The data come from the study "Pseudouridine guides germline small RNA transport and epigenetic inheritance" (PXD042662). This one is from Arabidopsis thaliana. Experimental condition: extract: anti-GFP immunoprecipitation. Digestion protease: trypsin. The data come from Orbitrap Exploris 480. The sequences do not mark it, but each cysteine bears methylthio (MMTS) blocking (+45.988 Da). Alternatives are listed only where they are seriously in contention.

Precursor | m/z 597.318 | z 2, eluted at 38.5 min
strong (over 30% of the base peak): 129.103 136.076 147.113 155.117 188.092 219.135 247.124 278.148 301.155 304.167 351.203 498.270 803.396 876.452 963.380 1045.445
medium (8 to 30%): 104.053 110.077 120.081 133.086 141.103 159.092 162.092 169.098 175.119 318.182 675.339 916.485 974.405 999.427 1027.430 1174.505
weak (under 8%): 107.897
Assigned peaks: 147.11 y1 +K, 876.45 y7, 318.18 b2 +[Delta:H(2)C(2)]-YK, 675.34 b5 +EDI, 803.40 b6 +Q, 916.49 b7 +L, 129.10 y1-H2O, 301.16 b2-NH3, 162.09 a1, 104.05 imm. M, 136.08 imm. Y
Peptide matches:
1) [Delta:H(2)C(2)]-YKEDIQLMK (confidence 0.45)